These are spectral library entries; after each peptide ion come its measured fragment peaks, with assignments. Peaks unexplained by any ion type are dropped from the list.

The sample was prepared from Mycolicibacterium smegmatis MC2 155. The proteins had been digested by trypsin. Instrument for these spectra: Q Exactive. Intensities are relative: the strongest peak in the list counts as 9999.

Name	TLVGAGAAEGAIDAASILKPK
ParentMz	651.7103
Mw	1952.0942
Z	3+
Product m/z|I|assignment
147.114|497|y1
157.098|456|int. VG
173.130|610|int. SI-CO
186.089|831|int. GAG
187.073|419|int. EG
187.145|9999|a2
200.104|665|int. AGA
201.089|534|int. AE
201.125|515|int. SI
212.104|654|int. AAS-H2O
215.141|4277|b2
226.156|636|y2-H2O
230.115|467|int. AAS
242.188|688|int. LK
244.167|2276|y2
257.126|1006|int. GAGA
258.109|894|int. AEG
314.210|303|b3
329.145|395|int. GAAE
343.200|370|int. AASI
372.263|1080|y3
485.348|604|y4
598.433|300|y5
685.463|826|y6
820.460|423|y18 2+
827.548|747|y8
942.570|1642|y9
1055.655|1019|y10
1126.695|449|y11
1183.713|1520|y12
1312.757|814|y13
1383.791|572|y14
Certainty: 0.99